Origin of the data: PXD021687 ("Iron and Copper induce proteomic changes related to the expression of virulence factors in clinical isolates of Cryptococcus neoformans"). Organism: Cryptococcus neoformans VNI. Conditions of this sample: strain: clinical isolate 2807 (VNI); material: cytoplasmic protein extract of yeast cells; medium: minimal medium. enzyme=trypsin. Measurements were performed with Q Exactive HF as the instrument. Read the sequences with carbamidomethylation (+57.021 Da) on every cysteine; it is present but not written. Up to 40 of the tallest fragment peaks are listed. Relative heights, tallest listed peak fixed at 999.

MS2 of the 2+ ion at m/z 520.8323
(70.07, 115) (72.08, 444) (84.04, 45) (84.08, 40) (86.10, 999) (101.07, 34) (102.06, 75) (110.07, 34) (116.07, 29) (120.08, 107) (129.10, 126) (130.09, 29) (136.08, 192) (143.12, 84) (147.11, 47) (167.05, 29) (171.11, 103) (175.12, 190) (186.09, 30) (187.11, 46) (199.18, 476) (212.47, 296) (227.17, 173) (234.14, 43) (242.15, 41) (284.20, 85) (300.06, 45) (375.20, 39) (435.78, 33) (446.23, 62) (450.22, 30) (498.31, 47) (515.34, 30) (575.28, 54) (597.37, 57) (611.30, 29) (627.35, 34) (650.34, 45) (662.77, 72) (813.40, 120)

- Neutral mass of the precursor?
  With 1.00728 as the proton mass, (m/z − 1.00728) × 2 = 1039.650 Da.

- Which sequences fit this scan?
  - AVIIEALRR	probable, 95%

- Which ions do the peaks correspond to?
  86.10 L/I immonium, 199.18 II-CO internal, 72.08 V immonium, 175.12 y1, 227.17 II internal, 171.11 b2, 284.20 b3, 143.12 a2, 102.06 E immonium, 84.04 E-H2O immonium, 627.35 y5-NH3, 435.78 y7^2, 515.34 y4

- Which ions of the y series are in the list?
  y1, y4 and y7.

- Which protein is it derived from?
  Large subunit ribosomal protein L10-like (CNAG_03739, J9VKV8), residues 146 to 154.

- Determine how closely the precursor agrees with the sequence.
  The mass error is -0.2 ppm, as the calculated m/z is 520.8324.

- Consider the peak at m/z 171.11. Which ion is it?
  The peak at m/z 171.11 belongs to b2, i.e. the first 2 residues (AV), charge 1+.